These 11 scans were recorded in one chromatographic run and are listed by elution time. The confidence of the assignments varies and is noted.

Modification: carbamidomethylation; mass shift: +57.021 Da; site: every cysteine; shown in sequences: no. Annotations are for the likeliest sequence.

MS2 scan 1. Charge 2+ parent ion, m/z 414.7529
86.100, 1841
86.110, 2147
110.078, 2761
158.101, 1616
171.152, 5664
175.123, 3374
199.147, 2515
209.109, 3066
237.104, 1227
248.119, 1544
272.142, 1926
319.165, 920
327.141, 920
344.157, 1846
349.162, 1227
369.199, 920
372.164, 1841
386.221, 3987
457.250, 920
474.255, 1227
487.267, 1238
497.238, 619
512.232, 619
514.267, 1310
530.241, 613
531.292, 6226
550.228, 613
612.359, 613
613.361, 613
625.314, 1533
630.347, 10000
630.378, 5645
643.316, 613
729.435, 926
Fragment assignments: 531.29: y5; 630.35: y6; 729.44: y7; 199.15: b2; 344.16: y3-17; 514.27: y5-17; 171.15: a2
Possible peptides:
1. VVVGIGER (very likely)
Species: Helicobacter pylori

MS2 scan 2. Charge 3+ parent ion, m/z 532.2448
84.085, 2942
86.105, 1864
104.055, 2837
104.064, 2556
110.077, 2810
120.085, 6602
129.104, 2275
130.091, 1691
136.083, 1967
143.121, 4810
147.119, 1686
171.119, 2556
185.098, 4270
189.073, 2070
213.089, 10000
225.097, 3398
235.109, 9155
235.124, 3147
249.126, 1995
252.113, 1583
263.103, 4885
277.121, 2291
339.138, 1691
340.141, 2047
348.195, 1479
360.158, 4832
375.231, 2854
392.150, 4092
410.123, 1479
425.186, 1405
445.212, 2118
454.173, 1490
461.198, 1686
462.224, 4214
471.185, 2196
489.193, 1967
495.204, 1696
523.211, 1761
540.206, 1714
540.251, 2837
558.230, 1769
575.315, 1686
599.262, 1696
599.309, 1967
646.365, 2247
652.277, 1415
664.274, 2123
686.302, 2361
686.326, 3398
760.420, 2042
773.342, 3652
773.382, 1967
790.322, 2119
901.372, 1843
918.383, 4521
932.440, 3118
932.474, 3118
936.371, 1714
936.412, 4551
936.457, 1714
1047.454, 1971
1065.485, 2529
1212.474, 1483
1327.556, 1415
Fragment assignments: 462.22: y4; 686.33: y6; 773.34: y7; 936.41: y8; 1327.56: y11; 664.27: y11^2; 445.21: y4-17; 918.38: y8-18; 1047.45: y9-18; 558.23: b10-18^2
Possible peptides:
1. VAPDFEYSSHNNSK (very likely)

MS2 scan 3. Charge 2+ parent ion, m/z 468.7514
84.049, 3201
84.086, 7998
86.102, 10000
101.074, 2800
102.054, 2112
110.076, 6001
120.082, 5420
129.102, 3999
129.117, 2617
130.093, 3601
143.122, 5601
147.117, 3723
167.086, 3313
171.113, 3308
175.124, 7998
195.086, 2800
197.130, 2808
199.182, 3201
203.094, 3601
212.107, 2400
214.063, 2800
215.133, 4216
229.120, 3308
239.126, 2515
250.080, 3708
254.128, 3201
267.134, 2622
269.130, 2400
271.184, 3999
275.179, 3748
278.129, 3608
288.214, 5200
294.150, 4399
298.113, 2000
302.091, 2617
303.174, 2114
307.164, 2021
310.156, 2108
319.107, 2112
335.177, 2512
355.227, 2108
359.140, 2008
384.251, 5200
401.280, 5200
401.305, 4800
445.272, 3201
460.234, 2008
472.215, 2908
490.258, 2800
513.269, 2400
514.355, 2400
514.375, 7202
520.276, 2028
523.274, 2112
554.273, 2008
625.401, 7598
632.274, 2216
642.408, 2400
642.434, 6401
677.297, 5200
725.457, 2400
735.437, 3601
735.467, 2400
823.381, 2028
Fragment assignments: 401.28: y3; 514.38: y4; 642.43: y5; 625.40: y5-17; 359.14: b3-64; 632.27: b5-17; 460.23: precursor-17^2
Possible peptides:
1. M(+15.99)M(+15.99)QILIR (very likely)
Species: Helicobacter pylori

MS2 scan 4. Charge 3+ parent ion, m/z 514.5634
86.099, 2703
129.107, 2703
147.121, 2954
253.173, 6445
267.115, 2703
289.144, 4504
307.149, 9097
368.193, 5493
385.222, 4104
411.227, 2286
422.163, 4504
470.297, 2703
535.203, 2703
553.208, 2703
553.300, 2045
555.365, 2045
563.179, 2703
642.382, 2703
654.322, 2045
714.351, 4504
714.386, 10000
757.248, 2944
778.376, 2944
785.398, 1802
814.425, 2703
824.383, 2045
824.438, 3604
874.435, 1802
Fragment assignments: 307.15: y2; 422.16: y3; 553.21: y4; 385.22: b3; 714.39: b6; 535.20: y4-18; 368.19: b3-17; 824.44: b8-18; 86.10: imm(L/I)
Possible peptides:
1. LRDLTDAGM(+15.99)MDCK (likely)
2. LRDLTDAGMM(+15.99)DCK (long shot)
Species: Helicobacter pylori

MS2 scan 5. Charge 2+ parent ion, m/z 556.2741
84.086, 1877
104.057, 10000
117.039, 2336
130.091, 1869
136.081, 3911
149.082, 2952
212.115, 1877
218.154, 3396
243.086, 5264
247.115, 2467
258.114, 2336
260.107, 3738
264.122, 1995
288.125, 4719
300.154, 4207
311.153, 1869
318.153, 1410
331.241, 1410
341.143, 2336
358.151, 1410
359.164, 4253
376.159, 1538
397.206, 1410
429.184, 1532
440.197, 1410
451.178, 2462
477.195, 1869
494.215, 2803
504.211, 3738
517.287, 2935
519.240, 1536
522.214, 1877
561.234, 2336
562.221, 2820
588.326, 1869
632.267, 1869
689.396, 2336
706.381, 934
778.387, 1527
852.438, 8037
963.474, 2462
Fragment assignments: 218.15: y2; 588.33: y6; 689.40: y7; 852.44: y8; 260.11: b2; 963.47: y9-17
Possible peptides:
1. MQYTADAIAK (very likely)

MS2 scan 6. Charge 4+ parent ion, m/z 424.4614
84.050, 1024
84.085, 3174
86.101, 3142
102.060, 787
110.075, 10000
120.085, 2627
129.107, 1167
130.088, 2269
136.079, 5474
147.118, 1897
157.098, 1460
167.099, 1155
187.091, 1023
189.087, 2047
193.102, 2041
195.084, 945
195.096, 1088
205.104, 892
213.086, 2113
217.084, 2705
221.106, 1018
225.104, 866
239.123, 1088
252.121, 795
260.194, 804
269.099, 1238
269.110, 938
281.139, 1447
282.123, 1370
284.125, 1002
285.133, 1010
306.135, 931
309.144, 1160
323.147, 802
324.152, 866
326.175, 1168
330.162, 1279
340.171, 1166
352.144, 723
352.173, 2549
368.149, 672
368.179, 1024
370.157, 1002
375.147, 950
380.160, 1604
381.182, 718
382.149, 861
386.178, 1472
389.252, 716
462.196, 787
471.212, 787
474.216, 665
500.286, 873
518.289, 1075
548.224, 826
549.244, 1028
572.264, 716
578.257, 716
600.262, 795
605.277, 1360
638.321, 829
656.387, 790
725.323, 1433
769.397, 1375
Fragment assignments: 769.40: y7; 217.08: b2; 330.16: b3; 725.32: b13^2; 130.09: y1-17; 638.32: y6-17; 189.09: a2; 136.08: imm(Y)
Possible peptides:
1. SEIYNVGYNQGHSVK (very likely)

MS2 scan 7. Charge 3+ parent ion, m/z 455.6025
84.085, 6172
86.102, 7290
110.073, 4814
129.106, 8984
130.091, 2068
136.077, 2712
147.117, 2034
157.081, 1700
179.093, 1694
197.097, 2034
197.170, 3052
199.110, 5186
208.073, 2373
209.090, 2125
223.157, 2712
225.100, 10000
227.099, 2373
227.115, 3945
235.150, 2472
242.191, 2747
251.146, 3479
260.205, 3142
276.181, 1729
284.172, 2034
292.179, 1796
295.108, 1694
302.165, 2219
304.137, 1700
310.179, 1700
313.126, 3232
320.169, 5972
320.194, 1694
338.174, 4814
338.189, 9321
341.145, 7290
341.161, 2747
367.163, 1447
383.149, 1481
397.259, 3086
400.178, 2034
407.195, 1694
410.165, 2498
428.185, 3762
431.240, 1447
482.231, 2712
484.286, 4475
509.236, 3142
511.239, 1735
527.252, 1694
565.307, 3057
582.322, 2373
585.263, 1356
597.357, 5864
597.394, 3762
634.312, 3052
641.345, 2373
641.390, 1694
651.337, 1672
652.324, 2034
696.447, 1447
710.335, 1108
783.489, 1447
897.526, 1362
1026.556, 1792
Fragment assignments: 397.26: y3; 484.29: y4; 696.45: y6; 897.53: y8; 1026.56: y9; 582.32: b5; 565.31: b5-17; 651.34: b6-18; 652.32: b6-17; 110.07: imm(H)
Possible peptides:
1. KIPENSVISHLK (very likely)

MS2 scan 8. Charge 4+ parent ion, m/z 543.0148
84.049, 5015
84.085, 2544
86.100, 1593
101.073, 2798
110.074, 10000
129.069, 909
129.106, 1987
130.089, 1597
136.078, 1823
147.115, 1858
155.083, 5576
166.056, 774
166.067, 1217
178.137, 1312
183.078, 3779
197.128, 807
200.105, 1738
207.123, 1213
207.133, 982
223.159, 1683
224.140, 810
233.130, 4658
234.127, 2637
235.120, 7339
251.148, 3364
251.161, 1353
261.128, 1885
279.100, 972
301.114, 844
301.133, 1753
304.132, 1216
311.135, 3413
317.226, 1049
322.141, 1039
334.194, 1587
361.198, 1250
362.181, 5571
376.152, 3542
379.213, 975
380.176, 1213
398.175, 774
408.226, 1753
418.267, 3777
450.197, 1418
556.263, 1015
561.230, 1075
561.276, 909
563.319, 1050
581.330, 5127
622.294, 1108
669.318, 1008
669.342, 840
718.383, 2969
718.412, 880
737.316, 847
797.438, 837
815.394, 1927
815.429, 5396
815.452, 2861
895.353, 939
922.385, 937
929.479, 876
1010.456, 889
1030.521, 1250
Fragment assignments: 147.12: y1; 418.27: y4; 581.33: y5; 718.38: y6; 815.45: y7; 408.23: y7^2; 929.48: y8; 1030.52: y9; 130.09: y1-17; 563.32: y5-18; 797.44: y7-18; 183.08: b2-18; 311.14: b3-18; 561.28: b5-18; 301.11: internal-DGQ; 304.13: internal-YTG-18; 322.14: internal-YTG; 376.15: internal-PYD; 561.23: internal-PYDGQ; 136.08: imm(Y)
Possible peptides:
1. EAQLHPYDGQTNPHYTGLK (very likely)
Species: Helicobacter pylori

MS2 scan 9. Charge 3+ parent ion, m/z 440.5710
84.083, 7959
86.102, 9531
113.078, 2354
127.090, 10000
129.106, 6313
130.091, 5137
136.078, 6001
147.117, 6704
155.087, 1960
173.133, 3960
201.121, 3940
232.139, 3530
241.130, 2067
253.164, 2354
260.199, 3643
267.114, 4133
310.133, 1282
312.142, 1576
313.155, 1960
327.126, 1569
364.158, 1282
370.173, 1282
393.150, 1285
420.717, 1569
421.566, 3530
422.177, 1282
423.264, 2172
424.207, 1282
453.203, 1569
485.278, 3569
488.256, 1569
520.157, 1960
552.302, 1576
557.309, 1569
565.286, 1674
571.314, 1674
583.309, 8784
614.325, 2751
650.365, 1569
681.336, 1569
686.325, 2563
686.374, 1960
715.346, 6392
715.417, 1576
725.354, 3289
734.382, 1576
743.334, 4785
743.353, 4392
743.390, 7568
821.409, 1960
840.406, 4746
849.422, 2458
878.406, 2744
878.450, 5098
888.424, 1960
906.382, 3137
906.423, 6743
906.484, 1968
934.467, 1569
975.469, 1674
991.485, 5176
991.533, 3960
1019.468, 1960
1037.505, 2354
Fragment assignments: 260.20: y2; 423.26: y3; 552.30: y4; 681.34: y5; 583.31: y10^2; 421.57: y11^3; 370.17: b5; 136.08: imm(Y)
Possible peptides:
1. GPGSALREEYLK (very likely)
Species: Helicobacter pylori

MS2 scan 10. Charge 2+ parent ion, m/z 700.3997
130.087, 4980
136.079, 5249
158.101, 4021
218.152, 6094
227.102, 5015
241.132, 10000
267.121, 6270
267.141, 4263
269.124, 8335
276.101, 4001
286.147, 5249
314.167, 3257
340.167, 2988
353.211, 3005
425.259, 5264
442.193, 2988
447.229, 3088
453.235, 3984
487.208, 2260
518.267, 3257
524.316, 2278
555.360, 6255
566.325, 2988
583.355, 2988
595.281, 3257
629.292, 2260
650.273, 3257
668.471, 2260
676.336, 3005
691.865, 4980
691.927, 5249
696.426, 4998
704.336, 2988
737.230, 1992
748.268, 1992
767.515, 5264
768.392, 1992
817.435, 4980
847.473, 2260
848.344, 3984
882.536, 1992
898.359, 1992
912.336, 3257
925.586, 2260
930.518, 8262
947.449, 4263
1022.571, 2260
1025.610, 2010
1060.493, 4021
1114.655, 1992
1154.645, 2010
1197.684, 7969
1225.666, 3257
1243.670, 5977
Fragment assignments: 447.23: y5; 518.27: y6; 1114.66: y12; 286.15: b2; 583.36: b5; 882.54: b8; 1154.65: b12; 1225.67: b13; 1025.61: y11-18; 269.12: b2-17; 566.33: b5-17; 555.36: a5; 1197.68: a13
Possible peptides:
1. REALLIVSASGGAR (very likely)
Species: Helicobacter pylori

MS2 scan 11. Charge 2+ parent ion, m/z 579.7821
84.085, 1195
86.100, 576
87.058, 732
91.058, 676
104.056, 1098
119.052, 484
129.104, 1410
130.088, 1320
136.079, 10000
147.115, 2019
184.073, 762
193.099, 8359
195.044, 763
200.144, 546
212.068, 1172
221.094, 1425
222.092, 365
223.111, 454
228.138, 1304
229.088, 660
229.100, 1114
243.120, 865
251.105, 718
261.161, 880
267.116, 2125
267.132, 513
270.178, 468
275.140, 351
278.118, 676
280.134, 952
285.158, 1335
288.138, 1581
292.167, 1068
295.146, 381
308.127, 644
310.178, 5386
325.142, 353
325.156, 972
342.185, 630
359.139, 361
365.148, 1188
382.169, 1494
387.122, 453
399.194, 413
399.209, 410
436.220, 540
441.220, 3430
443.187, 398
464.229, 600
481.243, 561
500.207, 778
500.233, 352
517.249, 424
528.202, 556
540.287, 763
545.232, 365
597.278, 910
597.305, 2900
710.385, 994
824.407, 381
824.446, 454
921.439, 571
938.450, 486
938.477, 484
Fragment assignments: 147.12: y1; 310.18: y2; 441.22: y3; 540.29: y4; 597.31: y5; 710.39: y6; 824.45: y7; 938.48: y8; 221.09: b2; 129.10: y1-18; 130.09: y1-17; 292.17: y2-18; 921.44: y8-17; 545.23: b5-17; 193.10: a2; 228.14: internal-NL; 278.12: internal-YN; 285.16: internal-NLG; 288.14: internal-GVM; 104.06: imm(M); 136.08: imm(Y)
Possible peptides:
1. GYNNLGVMYK (near certain)

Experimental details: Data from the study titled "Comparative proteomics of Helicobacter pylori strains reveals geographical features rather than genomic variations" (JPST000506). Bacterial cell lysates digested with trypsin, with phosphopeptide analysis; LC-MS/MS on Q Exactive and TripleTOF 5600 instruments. The sample: organism: Helicobacter pylori. The peptides come from proteins digested with trypsin.